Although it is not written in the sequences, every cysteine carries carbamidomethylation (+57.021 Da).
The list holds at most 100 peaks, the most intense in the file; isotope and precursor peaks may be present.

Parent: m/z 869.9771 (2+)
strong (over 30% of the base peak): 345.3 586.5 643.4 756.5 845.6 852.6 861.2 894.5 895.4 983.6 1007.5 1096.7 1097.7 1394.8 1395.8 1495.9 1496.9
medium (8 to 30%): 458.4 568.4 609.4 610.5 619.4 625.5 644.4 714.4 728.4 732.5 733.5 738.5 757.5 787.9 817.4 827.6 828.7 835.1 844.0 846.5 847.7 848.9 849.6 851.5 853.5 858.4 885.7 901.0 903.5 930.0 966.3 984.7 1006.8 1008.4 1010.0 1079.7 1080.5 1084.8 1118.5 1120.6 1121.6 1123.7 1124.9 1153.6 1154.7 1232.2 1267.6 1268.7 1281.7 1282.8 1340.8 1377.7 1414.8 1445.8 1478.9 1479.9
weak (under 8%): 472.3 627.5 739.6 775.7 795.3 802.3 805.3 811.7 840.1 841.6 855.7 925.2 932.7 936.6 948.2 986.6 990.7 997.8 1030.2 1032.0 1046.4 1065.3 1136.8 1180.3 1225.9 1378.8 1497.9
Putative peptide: GDILDEIINLGQLTPK
Estimated confidence: 0.90
Lower-ranked matches: none found
PTMs: none; Elemental formula: C77H131N19O26; Monoisotopic mass: 1737.9513 Da; Matched intensity: 49%; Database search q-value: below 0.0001; Neutral mass: 1737.940 Da
Ion assignments:
y3+: 345.3
y4+: 458.4
y5-H2O+: 568.4
y5+: 586.5
y6+: 643.4
y6+ isotope: 644.4
a7+: 728.4
y7-H2O+ or b7-H2O+: 738.5
y7+ or b7+: 756.5
b8-H2O+: 851.5
precursor-H2O++: 861.2
y9+: 983.6
y9+ isotope: 984.7
y10-NH3+ or b10-NH3+: 1079.7
y10+ or b10+: 1096.7
b11+: 1153.6
b11+ isotope: 1154.7
y11+: 1225.9
b12+: 1281.7
b12+ isotope: 1282.8
y12+: 1340.8
b13-NH3+: 1377.7
b13-NH3+ isotope: 1378.8
b13+: 1394.8
b13+ isotope: 1395.8
b14+: 1495.9
b14+ isotope: 1496.9

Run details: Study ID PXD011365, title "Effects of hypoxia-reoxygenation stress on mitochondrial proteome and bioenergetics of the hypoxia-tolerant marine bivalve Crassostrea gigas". This sample is of Magallana gigas origin. The sample: material: gill mitochondria; extract: phosphoprotein-enriched mitochondrial proteins. The protease here was trypsin. Fragment tolerance: 0.5 m/z.